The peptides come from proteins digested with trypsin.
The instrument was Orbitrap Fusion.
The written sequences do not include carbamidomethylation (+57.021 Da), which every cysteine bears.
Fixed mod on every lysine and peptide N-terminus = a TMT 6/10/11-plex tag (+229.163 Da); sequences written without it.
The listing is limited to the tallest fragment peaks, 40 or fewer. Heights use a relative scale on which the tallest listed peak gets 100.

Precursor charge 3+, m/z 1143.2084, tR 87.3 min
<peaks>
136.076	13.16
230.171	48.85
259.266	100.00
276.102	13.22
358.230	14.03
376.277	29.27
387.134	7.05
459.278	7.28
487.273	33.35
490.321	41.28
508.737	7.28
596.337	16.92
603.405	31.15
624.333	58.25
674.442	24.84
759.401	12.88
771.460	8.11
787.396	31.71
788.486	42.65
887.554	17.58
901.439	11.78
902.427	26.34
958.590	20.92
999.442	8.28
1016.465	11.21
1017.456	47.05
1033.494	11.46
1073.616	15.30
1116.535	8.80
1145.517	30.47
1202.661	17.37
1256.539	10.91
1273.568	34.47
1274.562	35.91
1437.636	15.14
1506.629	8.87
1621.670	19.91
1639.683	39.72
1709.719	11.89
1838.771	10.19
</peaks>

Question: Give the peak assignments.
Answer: 136.076: Imm-Y; 230.171: intact tag; 276.102: int. QM(ox); 358.230: b1; 376.277: y1; 459.278: a2; 487.273: b2; 490.321: y2; 508.737: b6++; 596.337: a3; 603.405: y3; 624.333: b3; 674.442: y4; 759.401: a4; 771.460: y5-NH3; 787.396: b4; 788.486: y5; 887.554: y6; 901.439: b5; 958.590: y7; 999.442: b6-NH3; 1016.465: b6; 1073.616: y8; 1202.661: y9; 1256.539: b8-NH3; 1273.568: b8; 1274.562: b8 M+1; 1506.629: b10-NH3; 1621.670: b11-NH3; 1709.719: b12

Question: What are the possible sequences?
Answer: QEHYNDQEYSDAQM(ox)QLEDAVNALNK
Probability correct: 99%

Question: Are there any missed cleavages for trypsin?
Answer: Missed sites: 0.